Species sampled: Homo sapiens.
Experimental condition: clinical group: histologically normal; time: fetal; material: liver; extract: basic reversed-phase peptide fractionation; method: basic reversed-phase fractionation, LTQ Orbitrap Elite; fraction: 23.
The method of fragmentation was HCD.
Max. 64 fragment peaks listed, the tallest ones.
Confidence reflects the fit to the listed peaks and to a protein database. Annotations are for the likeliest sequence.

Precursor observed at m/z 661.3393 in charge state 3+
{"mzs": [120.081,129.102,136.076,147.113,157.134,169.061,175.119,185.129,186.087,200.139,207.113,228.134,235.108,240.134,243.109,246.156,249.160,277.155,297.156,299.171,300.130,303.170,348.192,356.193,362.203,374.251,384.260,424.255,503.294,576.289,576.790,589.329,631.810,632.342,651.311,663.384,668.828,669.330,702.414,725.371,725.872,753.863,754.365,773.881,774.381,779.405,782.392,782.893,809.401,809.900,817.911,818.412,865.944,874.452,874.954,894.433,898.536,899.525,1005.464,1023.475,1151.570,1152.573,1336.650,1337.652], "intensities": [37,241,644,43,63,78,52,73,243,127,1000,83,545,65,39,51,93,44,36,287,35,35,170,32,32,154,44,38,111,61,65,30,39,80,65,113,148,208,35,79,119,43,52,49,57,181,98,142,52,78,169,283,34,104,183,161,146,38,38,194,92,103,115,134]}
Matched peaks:
  147.113 y1 +K
  374.251 y3 +AR
  503.294 y4 +E
  632.342 y5 +E
  779.405 y6 +F
  894.433 y7 +D
  1023.475 y8 +E
  1151.570 y9 +K
  576.289 y9^2+
  1336.650 y11 +GQ
  668.828 y11^2+
  725.371 y12^2+ +I
  782.392 y13^2+ +N
  817.911 y14^2+ +A
  874.452 y15^2+ +L
  235.108 b2 +AY
  348.192 b3 +L
  129.102 y1-H2O
  1005.464 y8-H2O
  631.810 y10-NH3^2+
  773.881 y13-NH3^2+
  809.401 y14-NH3^2+
  865.944 y15-NH3^2+
  207.113 a2
  157.134 internal-LA-CO
  185.129 internal-LA
  186.087 internal-AN
  200.139 internal-NI-CO
  228.134 internal-NI
  249.160 internal-YL-CO
  277.155 internal-YL
  299.171 internal-LAN
  356.193 internal-ANIG
  120.081 imm F
  136.076 imm Y
  576.790 y9^2+ M+1
  669.330 y11^2+ M+1
  725.872 y12^2+ M+1
  774.381 y13-NH3^2+ M+1
  782.893 y13^2+ M+1
  809.900 y14-NH3^2+ M+1
  818.412 y14^2+ M+1
  874.954 y15^2+ M+1
  1152.573 y9 M+1
  1337.652 y11 M+1
Ranked matches:
#1 AYLANIGQKEDFEEARK	very strong
Molecular formula: C87H136N24O29 | Precursor error: +2.8 ppm | Explained intensity: 87% | Source protein: Argininosuccinate synthase (ASS1, P00966) | Taxon: Homo sapiens | Measured neutral mass: 1980.996 Da | Order taken from the database: A1-Y2, G7-Q8, A15-R16